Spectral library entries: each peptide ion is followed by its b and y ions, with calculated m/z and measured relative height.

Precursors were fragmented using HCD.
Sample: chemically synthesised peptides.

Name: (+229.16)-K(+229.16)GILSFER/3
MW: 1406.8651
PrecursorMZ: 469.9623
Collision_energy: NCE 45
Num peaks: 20
175.119 100 y1
226.119 5 y3++
294.218 8 b1++
304.162 7 y2
322.728 31 b2++
379.270 59 b3++
435.812 37 b4++
451.230 8 y3
479.328 23 b5++
538.262 19 y4
552.863 2 b6++
587.428 4 b1
617.384 2 b7++
644.450 6 b2
651.346 15 y5
757.534 7 b3
764.430 3 y6
821.452 20 y7
870.618 3 b4
957.650 2 b5

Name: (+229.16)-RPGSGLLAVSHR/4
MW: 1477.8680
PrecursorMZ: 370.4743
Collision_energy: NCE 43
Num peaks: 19
156.593 9 y2++
175.119 78 y1
193.639 2 b1++
200.109 5 y3++
249.643 1 y4++
270.676 2 b3++
312.178 18 y2
314.192 8 b4++
342.703 100 b5++
399.210 53 y3
399.245 39 b6++
455.787 26 b7++
491.306 3 b8++
498.278 20 y4
569.315 12 y5
627.378 2 b4
684.399 19 b5
797.483 18 b6
910.567 3 b7

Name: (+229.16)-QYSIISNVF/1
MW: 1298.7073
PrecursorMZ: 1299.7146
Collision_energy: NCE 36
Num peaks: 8
358.229 44 b1
521.292 36 b2
608.324 100 b3
721.408 48 b4
834.492 27 b5
921.524 13 b6
1035.567 14 b7
1134.636 2 b8

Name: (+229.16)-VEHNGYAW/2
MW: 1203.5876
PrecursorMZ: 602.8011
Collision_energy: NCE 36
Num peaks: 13
205.097 12 y1
276.134 7 y2
329.239 5 b1
355.195 44 b4++
383.706 100 b5++
458.281 27 b2
465.238 9 b6++
500.756 3 b7++
595.340 24 b3
709.383 6 b4
766.405 13 b5
929.468 7 b6
1000.505 2 b7

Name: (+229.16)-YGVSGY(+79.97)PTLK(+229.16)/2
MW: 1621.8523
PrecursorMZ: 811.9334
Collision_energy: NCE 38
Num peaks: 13
376.276 100 y1
393.234 44 b1
450.255 57 b2
489.360 23 y2
549.323 33 b3
636.355 20 b4
687.460 72 y4
693.377 28 b5
936.407 33 b6
987.511 9 y6
1074.543 22 y7
1230.633 10 y9
1247.591 5 b9

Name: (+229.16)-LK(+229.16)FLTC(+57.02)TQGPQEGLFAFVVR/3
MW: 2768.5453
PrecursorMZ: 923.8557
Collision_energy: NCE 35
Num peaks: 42
175.119 43 y1
274.187 12 y2
343.254 19 b1
350.760 17 b2++
373.256 13 y3
424.294 31 b3++
480.836 47 b4++
520.324 20 y4
531.360 35 b5++
591.361 28 y5
611.375 54 b6++
631.848 13 y11++
660.359 3 y12++
661.899 44 b7++
700.512 21 b2
725.928 68 b8++
738.430 45 y6
754.439 66 b9++
802.965 6 b10++
847.581 19 b3
851.514 18 y7
866.995 16 b11++
908.535 100 y8
931.516 12 b12++
960.027 23 b13++
960.665 18 b4
1016.569 11 b14++
1037.578 61 y9
1061.712 22 b5
1090.103 5 b15++
1165.636 29 y10
1221.743 16 b6
1262.689 67 y11
1298.224 8 b19++
1319.711 96 y12
1322.791 18 b7
1447.769 14 y13
1450.849 19 b8
1507.871 15 b9
1548.817 9 y14
1708.848 5 y15
1809.895 5 y16

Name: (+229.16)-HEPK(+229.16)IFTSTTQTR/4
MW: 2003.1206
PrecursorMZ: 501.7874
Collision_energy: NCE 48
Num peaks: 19
175.119 33 y1
184.118 15 b1++
248.639 20 b2++
276.167 14 y2
297.166 43 b3++
317.532 30 b4+++
355.227 1 b5+++
367.229 100 b1
404.225 14 y3
475.795 80 b4++
496.272 79 b2
505.273 24 y4
532.337 8 b5++
593.324 2 b3
605.871 2 b6++
606.321 12 y5
693.353 16 y6
794.400 9 y7
941.469 3 y8

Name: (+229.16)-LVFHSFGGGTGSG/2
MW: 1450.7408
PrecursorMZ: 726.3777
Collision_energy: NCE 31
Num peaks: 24
163.071 8 y2
220.093 7 y3
321.140 9 y4
343.254 22 b1
378.162 7 y5
435.183 10 y6
442.323 45 b2
480.779 18 b6++
492.205 22 y7
509.290 63 b7++
537.800 57 b8++
566.311 100 b9++
589.391 68 b3
616.835 58 b10++
639.273 12 y8
645.346 64 b11++
688.862 50 b12++
813.482 51 b5
863.364 7 y10
960.550 21 b6
1010.433 3 y11
1017.572 15 b7
1074.593 9 b8
1131.615 9 b9

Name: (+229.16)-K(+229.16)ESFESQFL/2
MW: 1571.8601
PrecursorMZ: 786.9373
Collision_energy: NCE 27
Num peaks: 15
132.102 1 y1
279.170 9 y2
407.229 2 y3
475.789 3 b4++
494.261 1 y4
540.310 20 b5++
583.827 12 b6++
587.428 2 b1
647.856 100 b7++
716.471 3 b2
721.390 93 b8++
803.503 1 b3
1079.614 4 b5
1166.646 3 b6
1294.704 3 b7

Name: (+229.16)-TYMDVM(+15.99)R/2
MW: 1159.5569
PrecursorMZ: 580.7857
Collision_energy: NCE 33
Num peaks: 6
175.119 54 y1
331.218 15 b1
421.223 54 y3
494.281 8 b2
740.349 100 b4
839.417 23 b5

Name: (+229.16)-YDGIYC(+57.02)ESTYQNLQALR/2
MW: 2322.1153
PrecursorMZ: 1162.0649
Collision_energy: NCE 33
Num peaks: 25
175.119 26 y1
288.203 6 y2
359.240 6 y3
393.234 28 b1
487.299 10 y4
508.260 100 b2
565.282 27 b3
600.383 7 y5
678.366 39 b4
714.426 9 y6
841.429 25 b5
842.484 11 y7
1001.460 8 b6
1005.548 10 y8
1106.595 17 y9
1130.503 17 b7
1193.627 18 y10
1217.535 7 b8
1318.582 6 b9
1322.670 6 y11
1481.646 4 b10
1482.701 14 y12
1609.704 3 b11
1645.764 12 y13
1815.869 12 y15

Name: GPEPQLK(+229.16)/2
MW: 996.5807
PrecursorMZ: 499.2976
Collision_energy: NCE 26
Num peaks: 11
155.081 12 b2
284.124 16 b3
357.739 100 y4++
376.276 22 y1
422.260 1 y5++
489.360 12 y2
509.235 1 b5
617.418 4 y3
622.320 2 b6
714.471 33 y4
843.514 3 y5